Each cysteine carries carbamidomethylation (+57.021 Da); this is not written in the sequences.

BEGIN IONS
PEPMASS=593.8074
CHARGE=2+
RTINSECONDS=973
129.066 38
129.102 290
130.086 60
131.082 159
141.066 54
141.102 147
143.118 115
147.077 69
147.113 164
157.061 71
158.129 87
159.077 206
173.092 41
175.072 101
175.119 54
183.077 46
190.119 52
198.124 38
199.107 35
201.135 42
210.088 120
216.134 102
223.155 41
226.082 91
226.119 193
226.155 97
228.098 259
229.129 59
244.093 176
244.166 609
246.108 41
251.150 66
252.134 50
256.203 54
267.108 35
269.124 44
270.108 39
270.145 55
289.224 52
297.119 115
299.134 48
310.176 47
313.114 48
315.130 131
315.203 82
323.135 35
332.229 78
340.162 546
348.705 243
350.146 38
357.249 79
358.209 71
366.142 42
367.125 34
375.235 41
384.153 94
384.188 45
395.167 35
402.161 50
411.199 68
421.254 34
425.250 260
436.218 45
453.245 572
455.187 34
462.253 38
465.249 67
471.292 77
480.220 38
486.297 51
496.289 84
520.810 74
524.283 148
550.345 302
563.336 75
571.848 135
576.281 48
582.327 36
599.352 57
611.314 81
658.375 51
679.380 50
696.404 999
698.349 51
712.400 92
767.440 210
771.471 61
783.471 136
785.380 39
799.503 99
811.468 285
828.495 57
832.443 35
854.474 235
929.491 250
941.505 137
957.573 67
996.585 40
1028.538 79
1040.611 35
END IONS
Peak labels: 147.113 y1; 244.166 y2; 357.249 y3; 471.292 y4; 599.352 y5; 696.404 y6; 348.705 y6^2; 767.440 y7; 854.474 y8; 941.505 y9; 1028.538 y10; 159.077 b2; 246.108 b3; 129.102 y1-H2O; 130.086 y1-NH3; 226.155 y2-H2O; 582.327 y5-NH3; 679.380 y6-NH3; 462.253 y9-H2O^2; 141.066 b2-H2O; 228.098 b3-H2O; 315.130 b4-H2O; 402.161 b5-H2O; 131.082 a2; 340.162 internal-PQN; 384.188 internal-SAPQ; 411.199 internal-APQN; 453.245 internal-PQNI
Best candidate: ASSSSAPQNIPK
Posterior probability: 99%
Alternative assignments: -
Theoretical neutral mass: 1185.5990 Da
Explained intensity: 50%
Bonds covered: 10 of 11
Protein: Enhancer of mRNA-decapping protein 3 (EDC3, Q96F86)
Protein's organism: Homo sapiens
Neutral mass: 1185.600 Da
Order not fixed by the main ion series: A1-S2

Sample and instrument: The specimen is from Homo sapiens. Sample conditions: clinical group: histologically normal; time: adult; material: CD4+ T cells; extract: basic reversed-phase peptide fractionation; method: basic reversed-phase fractionation, LTQ Orbitrap Elite; fraction: 08. Spectra were acquired by HCD fragmentation.